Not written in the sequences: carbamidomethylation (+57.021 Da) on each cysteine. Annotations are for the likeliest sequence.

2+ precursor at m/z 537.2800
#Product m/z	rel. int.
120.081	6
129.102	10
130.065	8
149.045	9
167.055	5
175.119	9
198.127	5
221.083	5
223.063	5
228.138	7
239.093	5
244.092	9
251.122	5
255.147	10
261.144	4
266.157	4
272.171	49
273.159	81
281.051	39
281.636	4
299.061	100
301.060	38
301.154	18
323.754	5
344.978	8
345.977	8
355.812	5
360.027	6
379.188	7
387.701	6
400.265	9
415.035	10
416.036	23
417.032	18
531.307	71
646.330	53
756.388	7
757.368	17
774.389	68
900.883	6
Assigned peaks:
175.119 y1
272.171 y2
400.265 y3
531.307 y4
266.157 y4^2+
646.330 y5
774.389 y6
387.701 y6^2+
255.147 y2-17
756.388 y6-18
757.368 y6-17
379.188 y6-17^2+
244.092 QD internal
ID: WLQDMKPR, 99%
Mods: none | Monoisotopic mass: 1072.5488 Da | Matched intensity: 42% | Precursor neutral mass: 1072.545 Da | Residues the ladder does not order: W1-L2

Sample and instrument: The specimen is from Homo sapiens. Peptide fragmentation: HCD.